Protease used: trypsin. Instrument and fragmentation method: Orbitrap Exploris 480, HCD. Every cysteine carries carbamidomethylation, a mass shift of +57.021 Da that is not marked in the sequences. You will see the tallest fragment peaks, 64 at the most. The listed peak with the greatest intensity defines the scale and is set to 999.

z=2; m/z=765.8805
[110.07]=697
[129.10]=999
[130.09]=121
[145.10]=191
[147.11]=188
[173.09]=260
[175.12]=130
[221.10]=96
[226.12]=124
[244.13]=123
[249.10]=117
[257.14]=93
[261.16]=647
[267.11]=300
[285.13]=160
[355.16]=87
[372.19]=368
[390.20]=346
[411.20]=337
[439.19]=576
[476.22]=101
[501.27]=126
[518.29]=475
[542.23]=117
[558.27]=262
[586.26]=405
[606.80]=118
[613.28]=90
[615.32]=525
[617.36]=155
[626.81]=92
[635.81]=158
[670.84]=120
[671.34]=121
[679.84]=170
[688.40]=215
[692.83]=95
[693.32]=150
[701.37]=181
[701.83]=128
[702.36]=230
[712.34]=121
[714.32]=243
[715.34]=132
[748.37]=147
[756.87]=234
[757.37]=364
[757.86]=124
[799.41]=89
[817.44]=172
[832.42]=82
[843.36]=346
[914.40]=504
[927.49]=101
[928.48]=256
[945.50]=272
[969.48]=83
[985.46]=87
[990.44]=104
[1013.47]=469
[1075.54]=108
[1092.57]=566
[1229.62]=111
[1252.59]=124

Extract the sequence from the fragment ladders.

Given a precursor m/z of 765.8805 and a charge of 2+, the neutral mass equals 1529.746 Da.

y ions read from the C-terminal end; the starting point is water plus a proton (19.018):
y1 147.11: +128.09 = K
y2 261.16: +114.05 = N
y3 390.20: +129.04 = E
y4 518.29: +128.09 = K
y5 617.36: +99.07 = V
y6 688.40: +71.04 = A
y7 817.44: +129.04 = E
y8 945.50: +128.06 = Q
y9 1092.57: +147.07 = F
y10 1229.62: +137.05 = H
Gap from the last y ion to MH+: 301.13 = residues left unassigned

Reading from the N-terminal end, the b series starts at a proton (1.007):
b2 173.09: +172.08 = a gap that could be A + T
b4 439.19: +266.10 = a gap that could be E + H
b5 586.26: +147.07 = F
b6 714.32: +128.06 = Q
b7 843.36: +129.04 = E
b8 914.40: +71.04 = A
b9 1013.47: +99.07 = V

From b 173.09, y 1229.62 and the neutral mass: 129.05 = E

What the steps support is {172.08}EHFQEAVKENK; they leave the rest open.

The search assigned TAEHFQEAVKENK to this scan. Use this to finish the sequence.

172.08: TA, 172.085 by calculation
Calculated mass 1529.747 Da; observed 1529.746 Da.

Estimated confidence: 99%
Identified fragments: y1-H2O at 129.10, imm(H) at 110.07, y2 at 261.16, b4 at 439.19, y9 at 1092.57, y10++ at 615.32, b8 at 914.40, y4 at 518.29, b9 at 1013.47, b5 at 586.26, y3-H2O at 372.19, p-NH3++ at 757.37, y3 at 390.20, b7 at 843.36, a4 at 411.20, internal EH at 267.11, y8 at 945.50, a5 at 558.27, b2 at 173.09, y8-NH3 at 928.48, b6 at 714.32, p-H2O++ at 756.87, y6 at 688.40, a2 at 145.10, y1 at 147.11, y7 at 817.44, y11++ at 679.84, internal HF at 285.13, b11++ at 635.81, y5 at 617.36, y4-NH3 at 501.27, b11-H2O at 1252.59, y2-NH3 at 244.13, y11-H2O++ M+1 at 671.34, y1-NH3 at 130.09, y11-H2O++ at 670.84, y10-NH3++ at 606.80, internal EH-H2O at 249.10, internal EHFQ at 542.23, y10 at 1229.62, y9-NH3 at 1075.54, y8-H2O at 927.49, b12++ at 692.83, internal HF-CO at 257.14, b11-H2O++ at 626.81